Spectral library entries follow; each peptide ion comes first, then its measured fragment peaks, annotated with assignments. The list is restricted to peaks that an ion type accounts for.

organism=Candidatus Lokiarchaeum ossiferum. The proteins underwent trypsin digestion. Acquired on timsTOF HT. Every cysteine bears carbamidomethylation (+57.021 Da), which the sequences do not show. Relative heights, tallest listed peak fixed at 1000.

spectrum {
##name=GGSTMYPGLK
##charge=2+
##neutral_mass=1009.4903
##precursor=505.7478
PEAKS
[268.165,81] [internal-PGL]
[396.204,134] [y7-H2O++]
[414.269,1000] [y4+]
[577.334,673] [y5+]
[597.233,78] [b6+]
[708.373,645] [y6+]
[791.409,83] [y7-H2O+]
[809.422,220] [y7+]
[846.373,70] [b9-H2O+]
[896.448,113] [y8+]
}
Probability: 99%